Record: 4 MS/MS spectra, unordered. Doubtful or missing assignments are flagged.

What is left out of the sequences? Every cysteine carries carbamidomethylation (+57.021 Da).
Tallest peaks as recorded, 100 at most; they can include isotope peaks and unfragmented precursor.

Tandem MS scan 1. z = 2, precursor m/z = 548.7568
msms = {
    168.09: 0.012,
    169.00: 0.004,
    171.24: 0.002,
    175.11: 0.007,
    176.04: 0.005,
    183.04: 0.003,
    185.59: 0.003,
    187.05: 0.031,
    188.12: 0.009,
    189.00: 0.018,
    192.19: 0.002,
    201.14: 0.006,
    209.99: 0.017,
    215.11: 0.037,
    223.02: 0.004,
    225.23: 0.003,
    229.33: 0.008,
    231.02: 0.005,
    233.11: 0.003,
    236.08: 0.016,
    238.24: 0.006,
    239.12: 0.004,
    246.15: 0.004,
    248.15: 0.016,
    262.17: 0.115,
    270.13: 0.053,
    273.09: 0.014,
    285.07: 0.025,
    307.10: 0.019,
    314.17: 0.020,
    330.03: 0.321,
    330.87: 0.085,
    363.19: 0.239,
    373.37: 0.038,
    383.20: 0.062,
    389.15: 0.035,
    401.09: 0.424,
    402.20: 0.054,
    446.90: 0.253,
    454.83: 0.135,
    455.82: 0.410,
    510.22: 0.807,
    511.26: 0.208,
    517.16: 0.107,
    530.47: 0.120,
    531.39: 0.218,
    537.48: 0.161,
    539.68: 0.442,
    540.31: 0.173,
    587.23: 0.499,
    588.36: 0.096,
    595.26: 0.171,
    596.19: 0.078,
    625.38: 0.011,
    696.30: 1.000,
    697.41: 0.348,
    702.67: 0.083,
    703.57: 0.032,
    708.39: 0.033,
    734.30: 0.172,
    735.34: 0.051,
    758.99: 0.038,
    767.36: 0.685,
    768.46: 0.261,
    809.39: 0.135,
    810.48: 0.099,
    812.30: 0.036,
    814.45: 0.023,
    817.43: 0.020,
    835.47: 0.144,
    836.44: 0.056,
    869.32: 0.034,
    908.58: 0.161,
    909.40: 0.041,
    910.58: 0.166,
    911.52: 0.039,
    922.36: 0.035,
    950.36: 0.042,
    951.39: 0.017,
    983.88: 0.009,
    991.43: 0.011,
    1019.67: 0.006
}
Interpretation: DAE[+14.0157]AWFTSR (prob. 0.90)
Modified residues: methylation on E3 | Organism: Homo sapiens | Residues the ladder does not order: D1-A2
Peak identities: 187.05 = b_2; 262.17 = y_2; 330.03 = b_3; 363.19 = y_3; 383.20 = b_4-H2O; 401.09 = b_4; 402.20 = b_4+i; 446.90 = y_7-H2O²⁺; 455.82 = y_7²⁺; 510.22 = y_4; 511.26 = y_4+i; 539.68 = prec-H2O²⁺; 587.23 = b_5; 588.36 = b_5+i; 696.30 = y_5; 697.41 = y_5+i; 734.30 = b_6; 735.34 = b_6+i; 767.36 = y_6; 768.46 = y_6+i; 817.43 = b_7-H2O; 835.47 = b_7; 836.44 = b_7+i; 910.58 = y_7; 911.52 = y_7+i; 922.36 = b_8

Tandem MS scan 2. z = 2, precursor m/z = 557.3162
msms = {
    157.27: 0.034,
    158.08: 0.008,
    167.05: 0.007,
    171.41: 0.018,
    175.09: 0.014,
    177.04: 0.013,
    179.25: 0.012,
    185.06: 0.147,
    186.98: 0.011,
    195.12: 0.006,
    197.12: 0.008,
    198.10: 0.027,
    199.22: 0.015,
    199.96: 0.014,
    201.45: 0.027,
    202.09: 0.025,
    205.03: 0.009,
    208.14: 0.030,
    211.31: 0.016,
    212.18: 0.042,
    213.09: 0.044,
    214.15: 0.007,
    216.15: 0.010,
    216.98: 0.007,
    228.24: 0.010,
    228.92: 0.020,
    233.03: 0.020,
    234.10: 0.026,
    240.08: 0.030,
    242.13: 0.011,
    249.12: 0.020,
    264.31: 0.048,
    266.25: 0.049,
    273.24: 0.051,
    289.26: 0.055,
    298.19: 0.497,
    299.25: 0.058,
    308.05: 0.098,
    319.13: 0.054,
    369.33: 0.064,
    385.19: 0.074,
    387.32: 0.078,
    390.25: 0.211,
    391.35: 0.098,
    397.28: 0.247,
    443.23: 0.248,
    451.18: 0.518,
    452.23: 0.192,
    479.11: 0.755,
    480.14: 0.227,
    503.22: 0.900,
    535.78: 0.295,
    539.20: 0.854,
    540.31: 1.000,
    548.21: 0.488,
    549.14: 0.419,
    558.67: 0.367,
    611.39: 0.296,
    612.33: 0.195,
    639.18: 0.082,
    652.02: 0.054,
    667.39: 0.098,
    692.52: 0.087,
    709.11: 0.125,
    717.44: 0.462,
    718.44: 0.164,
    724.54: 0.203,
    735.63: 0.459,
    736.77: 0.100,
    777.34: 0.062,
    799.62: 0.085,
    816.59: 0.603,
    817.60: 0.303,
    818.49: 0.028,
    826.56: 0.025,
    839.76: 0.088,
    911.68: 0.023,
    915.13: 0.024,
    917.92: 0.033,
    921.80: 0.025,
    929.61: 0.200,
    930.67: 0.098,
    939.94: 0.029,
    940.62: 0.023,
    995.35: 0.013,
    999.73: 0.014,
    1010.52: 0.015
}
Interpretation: [+26.0157]-SAIVDVLTNR (prob. 0.80); something else (prob. 0.20)
Peak identities: 185.06 = b_2; 289.26 = y_2; 298.19 = b_3; 369.33 = a_4; 390.25 = y_3; 397.28 = b_4; 503.22 = y_4; 548.21 = prec-H2O²⁺; 611.39 = b_6; 717.44 = y_6; 718.44 = y_6+i; 724.54 = b_7; 816.59 = y_7; 817.60 = y_7+i; 929.61 = y_8; 930.67 = y_8+i

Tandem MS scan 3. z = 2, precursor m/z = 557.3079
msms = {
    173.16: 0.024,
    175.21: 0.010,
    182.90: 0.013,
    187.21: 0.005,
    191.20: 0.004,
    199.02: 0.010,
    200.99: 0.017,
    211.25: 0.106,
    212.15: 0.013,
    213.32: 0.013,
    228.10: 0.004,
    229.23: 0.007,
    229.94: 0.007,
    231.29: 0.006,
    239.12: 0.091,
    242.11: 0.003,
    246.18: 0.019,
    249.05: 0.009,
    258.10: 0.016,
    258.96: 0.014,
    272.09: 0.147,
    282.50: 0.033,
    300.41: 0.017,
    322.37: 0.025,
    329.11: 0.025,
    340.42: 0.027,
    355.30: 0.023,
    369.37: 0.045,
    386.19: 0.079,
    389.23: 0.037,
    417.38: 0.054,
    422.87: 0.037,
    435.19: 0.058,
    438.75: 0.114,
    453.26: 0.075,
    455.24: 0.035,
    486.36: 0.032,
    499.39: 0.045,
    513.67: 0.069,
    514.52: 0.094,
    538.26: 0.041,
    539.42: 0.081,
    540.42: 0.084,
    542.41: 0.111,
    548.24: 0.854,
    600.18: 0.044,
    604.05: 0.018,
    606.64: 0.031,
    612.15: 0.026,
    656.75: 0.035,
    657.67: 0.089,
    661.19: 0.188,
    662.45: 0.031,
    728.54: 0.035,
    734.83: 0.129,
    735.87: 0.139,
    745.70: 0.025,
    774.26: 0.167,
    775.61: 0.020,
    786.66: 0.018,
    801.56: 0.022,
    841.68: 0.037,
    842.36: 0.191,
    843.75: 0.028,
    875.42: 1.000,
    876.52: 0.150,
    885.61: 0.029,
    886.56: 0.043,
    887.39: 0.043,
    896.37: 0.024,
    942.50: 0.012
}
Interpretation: [+26.0157]-VITIM[+15.9949]QNPR (prob. 0.85); something else (prob. 0.15)
Modified residues: an acetaldehyde adduct on the N-terminus and oxidation on M5 | Organism: Homo sapiens | Residues the ladder does not order: V1-I2, P8-R9
Peak identities: 211.25 = a_2; 239.12 = b_2; 272.09 = y_2; 386.19 = y_3; 435.19 = b_4-H2O; 453.26 = b_4; 548.24 = prec-H2O²⁺; 600.18 = b_5; 661.19 = y_5; 774.26 = y_6; 842.36 = b_7; 875.42 = y_7; 876.52 = y_7+i

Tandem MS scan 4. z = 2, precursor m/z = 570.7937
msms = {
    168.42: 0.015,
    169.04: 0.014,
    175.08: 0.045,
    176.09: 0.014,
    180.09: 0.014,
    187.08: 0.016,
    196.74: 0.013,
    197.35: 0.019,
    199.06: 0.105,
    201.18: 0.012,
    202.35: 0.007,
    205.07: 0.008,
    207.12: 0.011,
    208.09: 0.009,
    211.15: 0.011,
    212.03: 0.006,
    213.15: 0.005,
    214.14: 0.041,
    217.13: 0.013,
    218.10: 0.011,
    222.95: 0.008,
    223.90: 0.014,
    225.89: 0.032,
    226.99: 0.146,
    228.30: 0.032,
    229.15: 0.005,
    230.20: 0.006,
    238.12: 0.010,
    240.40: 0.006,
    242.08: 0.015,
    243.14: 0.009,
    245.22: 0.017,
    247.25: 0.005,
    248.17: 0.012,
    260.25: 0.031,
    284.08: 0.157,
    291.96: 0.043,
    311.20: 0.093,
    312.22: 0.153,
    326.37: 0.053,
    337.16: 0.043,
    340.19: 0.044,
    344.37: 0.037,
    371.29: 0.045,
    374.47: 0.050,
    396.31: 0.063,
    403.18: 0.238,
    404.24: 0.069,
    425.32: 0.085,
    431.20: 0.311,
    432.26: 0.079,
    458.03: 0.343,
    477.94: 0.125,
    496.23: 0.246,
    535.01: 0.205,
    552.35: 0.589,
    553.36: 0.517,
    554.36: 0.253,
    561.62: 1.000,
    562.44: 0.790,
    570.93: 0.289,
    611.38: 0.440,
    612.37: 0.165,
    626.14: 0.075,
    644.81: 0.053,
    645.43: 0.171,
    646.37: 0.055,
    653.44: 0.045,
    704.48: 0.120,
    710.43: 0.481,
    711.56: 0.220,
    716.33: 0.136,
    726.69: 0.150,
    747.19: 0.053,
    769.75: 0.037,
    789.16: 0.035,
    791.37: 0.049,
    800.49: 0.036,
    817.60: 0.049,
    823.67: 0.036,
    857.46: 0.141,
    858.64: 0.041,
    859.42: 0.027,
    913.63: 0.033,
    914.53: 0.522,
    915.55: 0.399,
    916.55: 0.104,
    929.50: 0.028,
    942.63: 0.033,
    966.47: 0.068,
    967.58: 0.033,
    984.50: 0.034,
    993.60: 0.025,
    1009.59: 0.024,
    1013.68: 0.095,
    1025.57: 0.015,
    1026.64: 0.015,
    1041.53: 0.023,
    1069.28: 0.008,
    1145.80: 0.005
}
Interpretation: [+26.0157]-AEGFVDALHR (prob. 0.80); something else (prob. 0.20)
Peak identities: 175.08 = y_1; 199.06 = a_2; 226.99 = b_2; 284.08 = b_3; 312.22 = y_2; 403.18 = a_4; 425.32 = y_3; 431.20 = b_4; 432.26 = b_4+i; 458.03 = y_8²⁺; 496.23 = y_4; 561.62 = prec-H2O²⁺; 611.38 = y_5; 612.37 = y_5+i; 645.43 = b_6; 646.37 = b_6+i; 710.43 = y_6; 711.56 = y_6+i; 716.33 = b_7; 857.46 = y_7; 858.64 = y_7+i; 914.53 = y_8; 966.47 = b_9; 967.58 = b_9+i

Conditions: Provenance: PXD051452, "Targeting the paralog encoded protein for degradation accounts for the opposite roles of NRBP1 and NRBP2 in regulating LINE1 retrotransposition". Sample from Homo sapiens. The protease used was trypsin. Fragments were measured at unit resolution, so match them within 0.5 m/z.